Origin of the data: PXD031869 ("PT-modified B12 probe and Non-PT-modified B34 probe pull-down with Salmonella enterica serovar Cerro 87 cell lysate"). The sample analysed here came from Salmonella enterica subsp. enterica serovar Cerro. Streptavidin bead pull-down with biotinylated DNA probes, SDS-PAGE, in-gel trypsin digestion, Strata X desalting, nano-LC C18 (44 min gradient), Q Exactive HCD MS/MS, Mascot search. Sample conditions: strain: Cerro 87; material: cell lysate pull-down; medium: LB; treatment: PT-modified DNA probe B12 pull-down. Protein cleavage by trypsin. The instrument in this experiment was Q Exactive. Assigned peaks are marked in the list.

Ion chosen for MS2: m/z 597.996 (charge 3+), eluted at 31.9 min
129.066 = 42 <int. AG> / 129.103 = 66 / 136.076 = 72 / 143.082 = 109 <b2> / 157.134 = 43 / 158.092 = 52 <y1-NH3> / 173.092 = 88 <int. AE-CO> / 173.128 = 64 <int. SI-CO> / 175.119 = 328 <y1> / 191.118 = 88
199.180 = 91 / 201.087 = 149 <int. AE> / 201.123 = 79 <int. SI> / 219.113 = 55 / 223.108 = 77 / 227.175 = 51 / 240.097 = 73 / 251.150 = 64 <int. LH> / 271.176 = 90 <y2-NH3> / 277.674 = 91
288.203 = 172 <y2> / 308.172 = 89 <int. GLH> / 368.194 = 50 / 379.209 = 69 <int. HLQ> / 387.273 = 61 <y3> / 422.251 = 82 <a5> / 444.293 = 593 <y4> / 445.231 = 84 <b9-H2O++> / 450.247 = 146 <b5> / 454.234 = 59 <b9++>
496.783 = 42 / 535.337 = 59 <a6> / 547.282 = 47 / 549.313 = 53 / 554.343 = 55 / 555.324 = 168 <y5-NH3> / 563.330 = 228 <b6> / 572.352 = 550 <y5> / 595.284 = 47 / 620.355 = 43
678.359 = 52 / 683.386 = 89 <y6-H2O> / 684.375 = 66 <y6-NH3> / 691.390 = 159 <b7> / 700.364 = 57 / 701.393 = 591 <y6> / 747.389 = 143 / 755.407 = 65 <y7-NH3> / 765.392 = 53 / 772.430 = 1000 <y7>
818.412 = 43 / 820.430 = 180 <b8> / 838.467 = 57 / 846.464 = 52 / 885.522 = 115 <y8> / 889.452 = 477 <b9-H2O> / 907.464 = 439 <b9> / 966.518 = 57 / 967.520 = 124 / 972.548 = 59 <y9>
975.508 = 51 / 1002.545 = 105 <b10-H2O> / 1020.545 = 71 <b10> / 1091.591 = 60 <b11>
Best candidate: AAGLHLQESIAEQGVLR
Certainty: firm
Not ruled out: n/a
Calculated mass: 1790.9639 Da
Matched intensity: 80%
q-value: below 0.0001
Measured neutral mass: 1790.966 Da
Order not shown by the fragments: G3-H5